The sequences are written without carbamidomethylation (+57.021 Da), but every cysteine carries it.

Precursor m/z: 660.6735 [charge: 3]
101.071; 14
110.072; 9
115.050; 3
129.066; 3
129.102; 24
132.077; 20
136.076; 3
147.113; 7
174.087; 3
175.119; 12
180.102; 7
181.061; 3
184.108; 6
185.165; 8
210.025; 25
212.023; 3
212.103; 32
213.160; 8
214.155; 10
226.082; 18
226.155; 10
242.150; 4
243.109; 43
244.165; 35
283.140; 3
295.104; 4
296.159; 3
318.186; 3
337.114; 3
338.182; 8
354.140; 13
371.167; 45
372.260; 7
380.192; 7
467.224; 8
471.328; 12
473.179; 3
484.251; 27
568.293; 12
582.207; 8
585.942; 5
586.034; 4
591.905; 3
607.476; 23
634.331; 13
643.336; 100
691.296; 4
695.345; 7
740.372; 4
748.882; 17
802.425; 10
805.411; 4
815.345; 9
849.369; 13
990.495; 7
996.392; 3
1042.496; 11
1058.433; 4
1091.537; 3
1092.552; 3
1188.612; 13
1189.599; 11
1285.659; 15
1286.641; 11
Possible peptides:
* NQQIPNPPTSTSEDVKPK (prob. 99%)
Molecular formula: C84H138N24O31 | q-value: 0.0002 | Protein: LIM and calponin homology domains-containing protein 1 (Limch1, Q3UH68) | Position in protein: 942-959 | Measured neutral mass: 1978.999 Da
Ion assignments: 101.071 [imm Q], 129.102 [y_1-H2O], 147.113 [y_1], 184.108 [int PN-CO], 212.103 [int PN], 214.155 [int QI-CO], 226.082 [b_2-NH3], 226.155 [y_2-H2O], 242.150 [int QI], 243.109 [b_2], 244.165 [y_2], 296.159 [int PPT], 354.140 [b_3-NH3], 371.167 [b_3], 372.260 [y_3], 467.224 [b_4-NH3], 471.328 [y_4], 484.251 [b_4], 634.331 [y_12-H2O++], 643.336 [y_12++], 695.345 [b_6], 740.372 [y_14-NH3++], 748.882 [y_14++], 802.425 [y_7], 990.495 [b_9], 1188.612 [y_11], 1285.659 [y_12]

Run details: Source species: Mus musculus. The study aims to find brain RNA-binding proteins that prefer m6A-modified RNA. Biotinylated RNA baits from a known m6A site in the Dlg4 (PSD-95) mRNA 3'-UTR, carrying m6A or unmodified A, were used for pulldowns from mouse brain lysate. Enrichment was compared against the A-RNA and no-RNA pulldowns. Sample details: material: brain lysate; extract: RNA pulldown eluate (biotin elution). The sample was digested using trypsin. The mass spectrometer used for acquisition was Q Exactive HF.